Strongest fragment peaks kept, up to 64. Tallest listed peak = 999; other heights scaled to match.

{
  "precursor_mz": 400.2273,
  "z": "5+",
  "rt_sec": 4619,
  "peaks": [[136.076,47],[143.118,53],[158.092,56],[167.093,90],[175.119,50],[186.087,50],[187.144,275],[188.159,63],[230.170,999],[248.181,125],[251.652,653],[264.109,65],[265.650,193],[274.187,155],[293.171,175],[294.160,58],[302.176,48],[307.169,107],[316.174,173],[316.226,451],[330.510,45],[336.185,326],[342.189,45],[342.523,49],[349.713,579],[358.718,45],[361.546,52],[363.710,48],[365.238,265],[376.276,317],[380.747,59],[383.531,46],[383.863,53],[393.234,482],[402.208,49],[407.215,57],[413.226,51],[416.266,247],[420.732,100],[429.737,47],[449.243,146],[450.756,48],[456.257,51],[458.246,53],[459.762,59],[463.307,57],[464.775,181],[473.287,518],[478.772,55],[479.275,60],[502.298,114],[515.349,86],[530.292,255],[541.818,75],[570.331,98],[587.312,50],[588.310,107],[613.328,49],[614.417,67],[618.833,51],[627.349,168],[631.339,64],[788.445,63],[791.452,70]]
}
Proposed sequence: [TMT6plex]-YHTINGHNAEVRK[TMT6plex] 0.99
Molecular formula: C82[13C]8H143N25[15N]2O24; Theoretical neutral mass: 1996.1008 Da; Explained intensity: 60%; Bonds covered: 11 of 12; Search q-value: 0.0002; Organism: Homo sapiens; Residues the ladder does not order: V11-R12
Fragment ions:
- 376.276: y1 +K[TMT6plex]
- 316.226: y3(2+) +VR
- 380.747: y4(2+) +E
- 416.266: y5(2+) +A
- 473.287: y6(2+) +N
- 541.818: y7(2+) +H
- 361.546: y7(3+)
- 570.331: y8(2+) +G
- 627.349: y9(2+) +N
- 393.234: b1 +[TMT6plex]-Y
- 530.292: b2 +H
- 265.650: b2(2+)
- 631.339: b3 +T
- 316.174: b3(2+)
- 429.737: b5(2+) +IN
- 458.246: b6(2+) +G
- 515.349: y2-NH3
- 614.417: y3-NH3
- 464.775: y6-NH3(2+)
- 618.833: y9-NH3(2+)
- 613.328: b3-H2O
- 307.169: b3-H2O(2+)
- 363.710: b4-H2O(2+)
- 420.732: b5-H2O(2+)
- 449.243: b6-H2O(2+)
- 365.238: a1
- 502.298: a2
- 158.092: int NA-CO
- 186.087: int NA
- 456.257: int AEVR
- 136.076: imm Y
- 230.170: whole tag

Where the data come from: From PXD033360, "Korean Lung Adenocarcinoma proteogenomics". Source organism: Homo sapiens. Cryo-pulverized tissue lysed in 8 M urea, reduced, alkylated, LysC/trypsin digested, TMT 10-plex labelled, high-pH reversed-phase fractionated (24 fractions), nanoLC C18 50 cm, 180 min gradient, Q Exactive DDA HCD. Recorded for this sample: material: lung tissue; clinical group: never-smoker lung adenocarcinoma without EGFR or ALK alteration; extract: tryptic peptides, high-pH reversed-phase fraction, global proteome; fraction: 24. Digestion enzyme: trypsin. Setup: Q Exactive, HCD.